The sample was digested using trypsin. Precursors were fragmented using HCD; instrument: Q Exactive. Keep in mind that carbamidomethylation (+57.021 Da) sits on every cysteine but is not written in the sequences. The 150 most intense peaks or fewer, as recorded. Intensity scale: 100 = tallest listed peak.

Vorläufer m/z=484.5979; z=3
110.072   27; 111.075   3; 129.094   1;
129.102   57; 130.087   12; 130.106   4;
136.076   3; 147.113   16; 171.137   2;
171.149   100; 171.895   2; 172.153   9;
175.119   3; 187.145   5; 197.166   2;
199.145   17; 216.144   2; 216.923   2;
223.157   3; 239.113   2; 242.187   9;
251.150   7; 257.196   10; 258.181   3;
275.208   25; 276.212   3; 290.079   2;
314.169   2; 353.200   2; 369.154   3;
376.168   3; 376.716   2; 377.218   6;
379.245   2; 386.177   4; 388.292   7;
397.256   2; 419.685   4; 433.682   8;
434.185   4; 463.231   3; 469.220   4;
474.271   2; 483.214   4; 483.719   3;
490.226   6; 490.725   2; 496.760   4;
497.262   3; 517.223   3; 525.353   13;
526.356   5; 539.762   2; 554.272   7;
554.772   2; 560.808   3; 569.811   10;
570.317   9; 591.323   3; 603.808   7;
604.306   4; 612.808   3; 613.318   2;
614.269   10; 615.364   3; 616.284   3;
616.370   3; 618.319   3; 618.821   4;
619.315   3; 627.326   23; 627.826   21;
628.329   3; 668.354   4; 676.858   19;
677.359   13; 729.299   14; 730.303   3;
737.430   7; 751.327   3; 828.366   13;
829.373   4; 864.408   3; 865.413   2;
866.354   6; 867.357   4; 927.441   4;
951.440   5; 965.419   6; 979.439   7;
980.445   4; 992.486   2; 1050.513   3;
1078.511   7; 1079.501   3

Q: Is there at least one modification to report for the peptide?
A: The answer is no.

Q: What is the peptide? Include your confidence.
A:
#1 VVDNRMPDHLKK	99%

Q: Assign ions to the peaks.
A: 147.113 is y1; 275.208 is y2; 388.292 is y3; 525.353 is y4; 737.430 is y6; 569.811 is y9(2+); 627.326 is y10(2+); 676.858 is y11(2+); 199.145 is b2; 314.169 is b3; 927.441 is b8; 129.102 is y1-18; 130.087 is y1-17; 257.196 is y2-18; 258.181 is y2-17; 560.808 is y9-18(2+); 618.319 is y10-18(2+); 171.149 is a2; 223.157 is internal HL-28; 242.187 is internal LK; 251.150 is internal HL; 379.245 is internal HLK; 386.177 is internal DNR; 463.231 is internal PDHL; 517.223 is internal DNRM; 591.323 is internal PDHLK; 110.072 is imm H; 111.075 is imm H 13C; 130.106 is y1-18 13C; 172.153 is a2 13C; 276.212 is y2 13C; 526.356 is y4 13C; 570.317 is y9(2+) 13C; 618.821 is y10-18(2+) 13C; 627.826 is y10(2+) 13C; 628.329 is y10(2+) 13C2; 677.359 is y11(2+) 13C